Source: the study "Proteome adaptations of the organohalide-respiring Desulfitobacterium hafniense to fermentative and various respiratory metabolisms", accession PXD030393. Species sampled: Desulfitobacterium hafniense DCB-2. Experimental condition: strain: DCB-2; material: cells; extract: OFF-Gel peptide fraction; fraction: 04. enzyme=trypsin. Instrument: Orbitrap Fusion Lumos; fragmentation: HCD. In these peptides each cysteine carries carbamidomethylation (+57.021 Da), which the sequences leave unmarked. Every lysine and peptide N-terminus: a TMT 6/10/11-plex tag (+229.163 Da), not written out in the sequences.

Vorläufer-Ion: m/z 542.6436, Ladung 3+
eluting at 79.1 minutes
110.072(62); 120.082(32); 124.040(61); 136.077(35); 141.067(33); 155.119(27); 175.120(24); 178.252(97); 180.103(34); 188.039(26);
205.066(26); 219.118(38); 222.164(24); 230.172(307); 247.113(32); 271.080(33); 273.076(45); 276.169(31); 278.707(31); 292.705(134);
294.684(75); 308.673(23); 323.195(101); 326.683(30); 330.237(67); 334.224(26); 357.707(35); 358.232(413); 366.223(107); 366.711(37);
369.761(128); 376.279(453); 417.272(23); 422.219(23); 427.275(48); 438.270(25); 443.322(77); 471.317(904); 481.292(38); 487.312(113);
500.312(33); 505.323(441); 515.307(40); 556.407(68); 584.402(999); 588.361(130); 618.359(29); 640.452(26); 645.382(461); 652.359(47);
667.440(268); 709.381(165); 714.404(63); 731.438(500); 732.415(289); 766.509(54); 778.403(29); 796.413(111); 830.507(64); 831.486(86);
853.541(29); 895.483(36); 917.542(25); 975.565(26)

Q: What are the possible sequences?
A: QLLM(ox)VSGM(ox)EK (very high)

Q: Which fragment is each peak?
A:
- int. GM(ox), 205.07
- int. M(ox)V-28, 219.12
- cleaved tag, 230.17
- int. M(ox)V, 247.11
- y3-64^2, 294.68
- y3^2, 326.68
- a1, 330.24
- b1, 358.23
- y1, 376.28
- a2, 443.32
- b2, 471.32
- y2-18, 487.31
- y2, 505.32
- a3, 556.41
- b3, 584.40
- y3-64, 588.36
- y4-64, 645.38
- y3, 652.36
- b4-64, 667.44
- y4, 709.38
- b4, 731.44
- y5-64, 732.42
- b5-64, 766.51
- y5-18, 778.40
- y5, 796.41
- b5, 830.51
- y6-64, 831.49
- b6-64, 853.54
- y6, 895.48
- b6, 917.54

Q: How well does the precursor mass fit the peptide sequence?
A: That is an error of +9.6 ppm, since the calculated m/z is 542.6384.

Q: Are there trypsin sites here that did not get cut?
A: No, none.

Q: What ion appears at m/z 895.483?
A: Ion y6 is the peak at m/z 895.483: the last 6 residues (VSGMEK), charge 1+.